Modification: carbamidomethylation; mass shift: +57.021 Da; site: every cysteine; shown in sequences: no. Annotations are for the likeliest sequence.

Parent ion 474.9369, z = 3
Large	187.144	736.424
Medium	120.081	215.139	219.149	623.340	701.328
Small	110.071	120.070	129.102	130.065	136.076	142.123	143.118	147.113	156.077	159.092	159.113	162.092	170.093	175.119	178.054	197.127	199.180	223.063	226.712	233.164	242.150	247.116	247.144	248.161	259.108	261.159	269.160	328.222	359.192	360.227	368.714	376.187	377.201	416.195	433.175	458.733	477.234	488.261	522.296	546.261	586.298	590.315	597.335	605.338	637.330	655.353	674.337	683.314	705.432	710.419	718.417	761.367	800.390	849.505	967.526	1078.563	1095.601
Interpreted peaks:
| m/z | ion |
|---|---|
| 147.113 | y1 +K |
| 597.335 | y5 |
| 710.419 | y6 +I |
| 967.526 | y8 +EQ |
| 655.353 | y11++ +TLQ |
| 215.139 | b2 +IT |
| 328.222 | b3 +L |
| 129.102 | y1-H2O |
| 197.127 | b2-H2O |
| 187.144 | a2 |
| 110.071 | immonium H |
Suggested sequence: ITLQEQIEAIHK
Conf.: very likely, 85%
Runners-up: anything else (long shot, 15%)
Modifications: none | Intensity explained: 32% | Cleavages seen: 7 of 11 | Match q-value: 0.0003 | Protein match: Splicing factor 3A subunit 1 (SF3A1, Q15459) | Location: 520-531 | Taxon: Homo sapiens | Observed mass: 1421.789 Da | Cleavage: one end was not made by the enzyme

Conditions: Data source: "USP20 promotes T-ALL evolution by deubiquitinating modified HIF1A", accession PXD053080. Species: Homo sapiens. Recorded for this sample: material: cell lysate immunoprecipitate; genotype: USP20-Flag overexpression; treatment: anti-Flag (USP20-Flag) pull-down. Digestion was done with trypsin. Acquired on Orbitrap Exploris 480. Charge deconvolution was applied to those fragments whose charge was readable.